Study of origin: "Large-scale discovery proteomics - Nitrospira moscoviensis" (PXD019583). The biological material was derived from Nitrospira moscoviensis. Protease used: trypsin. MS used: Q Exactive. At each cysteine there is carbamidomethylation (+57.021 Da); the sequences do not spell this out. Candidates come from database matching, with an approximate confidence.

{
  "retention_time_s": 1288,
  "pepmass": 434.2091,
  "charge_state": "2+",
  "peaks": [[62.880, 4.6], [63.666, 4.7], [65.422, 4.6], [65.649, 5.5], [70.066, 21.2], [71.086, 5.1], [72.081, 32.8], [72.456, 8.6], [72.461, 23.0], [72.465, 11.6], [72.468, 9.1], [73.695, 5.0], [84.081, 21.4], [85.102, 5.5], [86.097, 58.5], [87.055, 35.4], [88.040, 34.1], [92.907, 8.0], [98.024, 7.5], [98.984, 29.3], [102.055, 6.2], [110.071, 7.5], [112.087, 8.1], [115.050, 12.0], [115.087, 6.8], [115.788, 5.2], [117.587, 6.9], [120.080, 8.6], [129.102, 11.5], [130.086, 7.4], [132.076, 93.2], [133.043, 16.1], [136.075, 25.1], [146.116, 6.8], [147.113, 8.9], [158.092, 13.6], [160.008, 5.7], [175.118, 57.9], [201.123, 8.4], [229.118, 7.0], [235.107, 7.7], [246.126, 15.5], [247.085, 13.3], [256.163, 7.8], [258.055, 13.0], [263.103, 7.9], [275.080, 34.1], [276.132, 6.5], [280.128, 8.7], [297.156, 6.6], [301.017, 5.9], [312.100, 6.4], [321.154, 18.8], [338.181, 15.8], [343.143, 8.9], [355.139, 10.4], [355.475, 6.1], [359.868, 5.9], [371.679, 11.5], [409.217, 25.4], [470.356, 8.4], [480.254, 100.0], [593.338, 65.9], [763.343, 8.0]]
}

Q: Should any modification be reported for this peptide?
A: No, none to report.

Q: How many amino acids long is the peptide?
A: 7 residues in total.

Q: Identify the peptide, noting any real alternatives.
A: NCLAAYR
Chance of being right: 0.99
Competing matches: none close

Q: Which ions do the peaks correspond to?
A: 175.118 is y1 | 338.181 is y2 | 409.217 is y3 | 480.254 is y4 | 593.338 is y5 | 275.080 is b2 | 158.092 is y1-NH3 | 321.154 is y2-NH3 | 258.055 is b2-NH3 | 87.055 is a1 | 247.085 is a2 | 235.107 is internal AY | 256.163 is internal LAA | 86.097 is L/I immonium | 112.087 is R-NH3 immonium | 133.043 is C(cam) immonium | 136.075 is Y immonium

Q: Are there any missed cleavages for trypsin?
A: Missed sites: 0.

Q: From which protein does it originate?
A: Ferredoxin--NAD(+) reductase (NITMOv2_1384, A0A0K2GA10), residues 474 to 480.

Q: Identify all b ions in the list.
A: b2.